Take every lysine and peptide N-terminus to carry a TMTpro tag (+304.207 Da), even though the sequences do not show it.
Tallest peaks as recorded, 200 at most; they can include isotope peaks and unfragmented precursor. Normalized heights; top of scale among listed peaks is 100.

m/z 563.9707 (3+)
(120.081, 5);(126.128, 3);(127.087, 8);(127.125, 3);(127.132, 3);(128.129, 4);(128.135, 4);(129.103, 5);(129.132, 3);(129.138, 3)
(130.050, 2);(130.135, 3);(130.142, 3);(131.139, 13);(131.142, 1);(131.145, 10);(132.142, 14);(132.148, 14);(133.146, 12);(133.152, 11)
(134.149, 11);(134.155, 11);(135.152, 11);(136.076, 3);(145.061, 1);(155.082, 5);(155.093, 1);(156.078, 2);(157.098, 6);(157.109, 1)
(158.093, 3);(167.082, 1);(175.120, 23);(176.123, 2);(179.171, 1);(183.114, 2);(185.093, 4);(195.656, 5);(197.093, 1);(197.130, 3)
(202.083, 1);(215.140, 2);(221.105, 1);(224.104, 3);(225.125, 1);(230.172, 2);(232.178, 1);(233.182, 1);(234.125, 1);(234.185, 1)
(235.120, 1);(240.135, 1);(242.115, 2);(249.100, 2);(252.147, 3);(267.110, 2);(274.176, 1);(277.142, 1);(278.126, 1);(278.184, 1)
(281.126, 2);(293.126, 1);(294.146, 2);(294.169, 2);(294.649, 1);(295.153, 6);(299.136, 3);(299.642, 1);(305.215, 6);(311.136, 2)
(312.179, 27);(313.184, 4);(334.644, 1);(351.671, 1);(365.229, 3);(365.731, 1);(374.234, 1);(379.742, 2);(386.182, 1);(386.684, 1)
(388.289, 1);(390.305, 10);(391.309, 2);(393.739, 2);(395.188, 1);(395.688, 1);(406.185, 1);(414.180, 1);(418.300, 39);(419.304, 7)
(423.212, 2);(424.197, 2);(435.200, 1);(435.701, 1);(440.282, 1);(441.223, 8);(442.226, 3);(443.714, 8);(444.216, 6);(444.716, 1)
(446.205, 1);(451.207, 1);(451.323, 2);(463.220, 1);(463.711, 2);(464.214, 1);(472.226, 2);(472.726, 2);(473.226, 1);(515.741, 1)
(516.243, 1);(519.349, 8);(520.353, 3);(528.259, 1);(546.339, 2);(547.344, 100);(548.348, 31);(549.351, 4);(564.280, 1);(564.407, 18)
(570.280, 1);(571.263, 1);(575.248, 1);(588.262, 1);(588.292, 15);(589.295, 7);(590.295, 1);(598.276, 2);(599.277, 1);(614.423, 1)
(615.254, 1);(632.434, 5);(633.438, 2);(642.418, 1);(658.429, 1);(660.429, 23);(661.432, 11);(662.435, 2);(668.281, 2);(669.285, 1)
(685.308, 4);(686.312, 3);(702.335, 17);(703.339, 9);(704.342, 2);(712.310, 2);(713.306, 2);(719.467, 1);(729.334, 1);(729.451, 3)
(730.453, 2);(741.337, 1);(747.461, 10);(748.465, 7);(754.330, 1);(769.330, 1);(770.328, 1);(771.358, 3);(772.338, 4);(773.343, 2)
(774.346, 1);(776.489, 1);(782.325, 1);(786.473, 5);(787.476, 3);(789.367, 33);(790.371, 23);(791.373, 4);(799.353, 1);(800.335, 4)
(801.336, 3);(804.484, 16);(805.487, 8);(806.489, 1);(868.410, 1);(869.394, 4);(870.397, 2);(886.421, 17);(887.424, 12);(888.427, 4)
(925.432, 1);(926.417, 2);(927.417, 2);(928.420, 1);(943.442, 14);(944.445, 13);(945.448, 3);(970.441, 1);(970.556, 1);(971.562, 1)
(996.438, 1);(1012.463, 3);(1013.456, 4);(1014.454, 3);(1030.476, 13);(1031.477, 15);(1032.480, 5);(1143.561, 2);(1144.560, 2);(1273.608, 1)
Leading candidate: IEISGPSNFEHR
Posterior probability: 99%
Precursor mass error: +5.7 ppm
Share of listed intensity explained: 88%
Bond coverage: 11 of 11
From protein: Serine/threonine-protein kinase PAK 5 (Pak5, Q8C015)
Position in protein: 9-20
Identified fragments:
120.08 F immonium
126.13 reporter ion
127.09 int. GP-CO
127.13 reporter ion
127.13 reporter ion
128.13 reporter ion
128.14 reporter ion
129.13 reporter ion
129.14 reporter ion
130.14 reporter ion
130.14 reporter ion
131.14 reporter ion
131.14 reporter ion
131.15 reporter ion
132.14 reporter ion
132.15 reporter ion
133.15 reporter ion
133.15 reporter ion
134.15 reporter ion
134.16 reporter ion
135.15 reporter ion
145.06 int. SG
155.08 int. GP
157.10 int. PS-CO
157.11 y_1-H2O
158.09 y_1-NH3
167.08 int. PS-H2O
175.12 y_1
176.12 y_1 M+1
185.09 int. PS
202.08 int. SN
224.10 int. SGP-H2O
242.12 int. SGP
249.10 int. EH-H2O
267.11 int. EH
281.13 int. PSN-H2O
294.17 y_2-H2O
295.15 y_2-NH3
299.14 int. PSN
305.22 intact tag
312.18 y_2
313.18 y_2 M+1
351.67 y_5++
386.18 y_6-H2O++
386.68 y_6-H2O++ M+1
390.31 a_1
391.31 a_1 M+1
395.19 y_6++
395.69 y_6++ M+1
414.18 int. FEH
418.30 b_1
419.30 b_1 M+1
423.21 y_3-H2O
424.20 y_3-NH3
435.20 y_7-NH3++
435.70 y_7-NH3++ M+1
441.22 y_3
442.23 y_3 M+1
443.71 y_7++
444.22 y_7++ M+1
444.72 y_7++ M+2
446.21 int. PSNF
463.22 y_8-H2O++
463.71 y_8-NH3++
464.21 y_8-NH3++ M+1
472.23 y_8++
472.73 y_8++ M+1
473.23 y_8++ M+2
515.74 y_9++
516.24 y_9++ M+1
519.35 a_2
520.35 a_2 M+1
547.34 b_2
548.35 b_2 M+1
549.35 b_2 M+2
570.28 y_4-H2O
571.26 y_4-NH3
575.25 int. PSNFE
588.29 y_4
589.30 y_4 M+1
590.30 y_4 M+2
632.43 a_3
633.44 a_3 M+1
642.42 b_3-H2O
660.43 b_3
661.43 b_3 M+1
662.44 b_3 M+2
685.31 y_5-NH3
686.31 y_5-NH3 M+1
702.34 y_5
703.34 y_5 M+1
704.34 y_5 M+2
712.31 int. PSNFEH
719.47 a_4
729.45 b_4-H2O
730.45 b_4-H2O M+1
747.46 b_4
748.47 b_4 M+1
771.36 y_6-H2O
772.34 y_6-NH3
773.34 y_6-NH3 M+1
774.35 y_6-NH3 M+2
776.49 a_5
786.47 b_5-H2O
787.48 b_5-H2O M+1
789.37 y_6
790.37 y_6 M+1
791.37 y_6 M+2
804.48 b_5
805.49 b_5 M+1
806.49 b_5 M+2
868.41 y_7-H2O
869.39 y_7-NH3
870.40 y_7-NH3 M+1
886.42 y_7
887.42 y_7 M+1
888.43 y_7 M+2
925.43 y_8-H2O
926.42 y_8-NH3
927.42 y_8-NH3 M+1
928.42 y_8-NH3 M+2
943.44 y_8
944.45 y_8 M+1
945.45 y_8 M+2
970.56 b_7-H2O
1012.46 y_9-H2O
1013.46 y_9-NH3
1014.45 y_9-NH3 M+1
1030.48 y_9
1031.48 y_9 M+1
1032.48 y_9 M+2
1143.56 y_10
1144.56 y_10 M+1

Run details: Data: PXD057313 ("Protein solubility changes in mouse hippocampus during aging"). Species of origin: Mus musculus. Conditions of this sample: run type: fraction series; material: hippocampus; fraction: 40. The protein sample was treated with trypsin for digestion. Fragment spectra were generated by HCD and measured on Orbitrap Exploris 480.